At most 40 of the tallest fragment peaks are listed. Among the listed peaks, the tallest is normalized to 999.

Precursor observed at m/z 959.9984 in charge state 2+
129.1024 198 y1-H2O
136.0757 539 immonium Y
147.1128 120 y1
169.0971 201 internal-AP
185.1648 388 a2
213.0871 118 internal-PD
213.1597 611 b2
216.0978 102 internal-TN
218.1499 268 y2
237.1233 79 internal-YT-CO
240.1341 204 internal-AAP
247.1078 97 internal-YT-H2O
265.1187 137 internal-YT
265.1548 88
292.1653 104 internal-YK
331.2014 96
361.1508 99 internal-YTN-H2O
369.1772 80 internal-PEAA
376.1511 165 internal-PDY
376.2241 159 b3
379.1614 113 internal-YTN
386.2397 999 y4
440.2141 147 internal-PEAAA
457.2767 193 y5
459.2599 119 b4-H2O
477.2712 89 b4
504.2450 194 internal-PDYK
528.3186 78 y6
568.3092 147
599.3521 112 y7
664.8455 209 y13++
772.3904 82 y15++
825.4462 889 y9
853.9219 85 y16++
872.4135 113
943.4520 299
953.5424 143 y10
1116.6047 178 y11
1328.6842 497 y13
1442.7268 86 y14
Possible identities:
1. VLYTNPDYKPEAAAPAAK 99%
Elemental formula: C88H135N21O27
Calculated monoisotopic mass: 1917.9836 Da
Error: -0.7 ppm
Order not fixed by the main ion series: V1-L2, P6-D7, P10-E11, P15-A16

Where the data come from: The sample originates from Methylomonas sp. The sample: strain: DH-1; material: cells; medium: nitrate mineral salts medium with 20% methane. The digest was prepared with trypsin. The peptide ions were fragmented by HCD; the mass spectrometer was Q Exactive Plus.